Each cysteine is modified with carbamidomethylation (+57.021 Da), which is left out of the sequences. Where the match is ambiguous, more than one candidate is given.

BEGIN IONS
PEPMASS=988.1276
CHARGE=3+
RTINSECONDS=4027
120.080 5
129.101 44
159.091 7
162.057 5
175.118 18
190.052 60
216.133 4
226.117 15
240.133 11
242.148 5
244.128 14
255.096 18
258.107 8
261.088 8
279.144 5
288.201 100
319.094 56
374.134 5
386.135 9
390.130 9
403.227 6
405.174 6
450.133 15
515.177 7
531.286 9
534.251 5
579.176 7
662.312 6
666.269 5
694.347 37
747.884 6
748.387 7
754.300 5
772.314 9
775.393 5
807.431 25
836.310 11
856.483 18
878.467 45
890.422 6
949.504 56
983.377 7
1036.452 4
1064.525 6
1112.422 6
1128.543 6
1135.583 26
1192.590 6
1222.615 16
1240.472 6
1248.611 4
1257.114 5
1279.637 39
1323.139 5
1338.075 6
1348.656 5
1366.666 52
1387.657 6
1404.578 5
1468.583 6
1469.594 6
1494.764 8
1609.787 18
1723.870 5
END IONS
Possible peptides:
  (ac)-M(ox)EMEKEFEQIDKSGSWAAIYQDIR - 0.99
Modified residues: acetylation on the N-terminus and oxidation on M1; Elemental formula: C129H196N32O44S2; Backbone bonds with an ion: 23 of 23; Protein's organism: Homo sapiens; Neutral mass: 2961.361 Da; Residues whose order the peaks leave open: none
Explained peaks: 120.08 (immonium F), 159.09 (immonium W), 162.06 (a1), 175.12 (y1), 190.05 (b1), 216.13 (int. KS), 242.15 (int. QI), 244.13 (int. DK), 255.10 (b2-64), 258.11 (int. EQ), 261.09 (int. EM), 288.20 (y2), 319.09 (b2), 386.14 (b3-64), 390.13 (int. EME), 403.23 (y3), 405.17 (int. FEQ), 450.13 (b3), 515.18 (b4-64), 531.29 (y4), 534.25 (int. EKEF), 579.18 (b4), 694.35 (y5), 747.88 (y13^2), 748.39 (y13^2 M+1), 772.31 (b6-64), 807.43 (y6), 836.31 (b6), 878.47 (y7), 949.50 (y8), 983.38 (b7), 1112.42 (b8), 1128.54 (y19^2), 1135.58 (y9), 1192.59 (y20^2), 1222.62 (y10), 1240.47 (b9), 1257.11 (y21^2), 1279.64 (y11), 1338.08 (b22^2), 1348.66 (y12-18), 1366.67 (y12), 1468.58 (b11), 1469.59 (b11 M+1), 1494.76 (y13), 1609.79 (y14)

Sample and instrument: The sample under study is from Homo sapiens. The sample: clinical group: histologically normal; time: fetal; material: heart; extract: basic reversed-phase peptide fractionation; method: basic reversed-phase fractionation, LTQ Orbitrap Elite; fraction: 04. Digested with trypsin. Peptides were fragmented with HCD.